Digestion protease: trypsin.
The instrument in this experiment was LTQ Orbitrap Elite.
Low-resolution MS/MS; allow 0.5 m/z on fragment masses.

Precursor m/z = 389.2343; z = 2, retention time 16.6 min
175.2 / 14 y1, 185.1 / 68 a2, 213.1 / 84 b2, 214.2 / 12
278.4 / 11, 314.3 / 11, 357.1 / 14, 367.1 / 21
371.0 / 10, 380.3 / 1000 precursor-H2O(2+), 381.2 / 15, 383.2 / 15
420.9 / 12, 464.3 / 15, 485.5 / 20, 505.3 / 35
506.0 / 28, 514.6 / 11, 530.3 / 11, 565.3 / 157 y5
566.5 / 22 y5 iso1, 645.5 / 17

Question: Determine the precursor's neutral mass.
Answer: 776.454 Da, found by subtracting 1.00728 from the m/z and multiplying the difference by 2.

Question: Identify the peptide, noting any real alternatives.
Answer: VLTAFAR
Certainty: 85%
Alternative assignments: something unlisted, probability 15%

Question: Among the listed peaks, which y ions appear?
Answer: y1 and y5.

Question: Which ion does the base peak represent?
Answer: m/z 380.3 is labelled precursor-H2O(2+), which refers to the whole peptide after loss of water.